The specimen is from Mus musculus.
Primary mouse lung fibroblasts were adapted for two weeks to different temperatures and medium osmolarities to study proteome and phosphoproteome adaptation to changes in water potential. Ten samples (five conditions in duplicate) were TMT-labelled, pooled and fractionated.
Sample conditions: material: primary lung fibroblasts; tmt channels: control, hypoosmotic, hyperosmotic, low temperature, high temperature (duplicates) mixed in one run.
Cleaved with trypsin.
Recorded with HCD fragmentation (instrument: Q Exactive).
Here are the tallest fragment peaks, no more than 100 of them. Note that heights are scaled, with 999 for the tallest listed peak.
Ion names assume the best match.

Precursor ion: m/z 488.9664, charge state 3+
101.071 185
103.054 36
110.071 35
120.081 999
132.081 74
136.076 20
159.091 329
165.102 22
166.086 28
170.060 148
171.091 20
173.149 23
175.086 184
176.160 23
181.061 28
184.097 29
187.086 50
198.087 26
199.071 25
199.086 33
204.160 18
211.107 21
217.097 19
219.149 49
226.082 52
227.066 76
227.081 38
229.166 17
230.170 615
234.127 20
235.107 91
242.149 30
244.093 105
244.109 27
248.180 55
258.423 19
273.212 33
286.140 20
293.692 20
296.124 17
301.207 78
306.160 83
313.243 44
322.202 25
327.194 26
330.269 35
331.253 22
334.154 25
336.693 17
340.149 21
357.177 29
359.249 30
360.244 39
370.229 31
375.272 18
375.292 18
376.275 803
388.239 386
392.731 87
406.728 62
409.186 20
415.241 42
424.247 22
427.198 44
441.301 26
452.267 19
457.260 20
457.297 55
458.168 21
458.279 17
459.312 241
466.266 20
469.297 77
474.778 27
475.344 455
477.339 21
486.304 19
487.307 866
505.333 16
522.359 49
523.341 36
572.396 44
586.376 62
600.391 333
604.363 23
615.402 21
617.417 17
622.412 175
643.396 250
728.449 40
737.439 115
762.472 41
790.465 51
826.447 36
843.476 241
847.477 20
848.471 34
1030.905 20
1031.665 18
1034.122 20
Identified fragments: y1 = 376.275; y2 = 475.344; y3 = 622.412; y4 = 737.439; b1 = 301.207; b2 = 388.239; b3 = 487.307; b4 = 600.391; b5 = 728.449; b6 = 843.476; y1-NH3 = 359.249; y5-NH3 = 848.471; y5-H2O^2 = 424.247; b2-H2O = 370.229; b3-H2O = 469.297; b6-NH3 = 826.447; a1 = 273.212; a2 = 360.244; a3 = 459.312; a4 = 572.396; internal-IQ = 242.149; internal-QD = 244.093; internal-IQD = 357.177; immonium Q = 101.071; immonium F = 120.081; whole tag = 230.170
Match: [+229.1629]-ASVIQDFVK[+229.1629]
Estimated confidence: 99%
PTMs: a TMT 6/10/11-plex tag on the N-terminus and a TMT 6/10/11-plex tag on K9
Mass error: +1.4 ppm
Share of listed intensity explained: 66%
Bonds covered: 8 of 8
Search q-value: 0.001
From protein: CGG triplet repeat-binding protein 1 (Cggbp1, Q8BHG9)
Protein positions: 101-109
Protein's organism: Mus musculus
Measured neutral mass: 1463.877 Da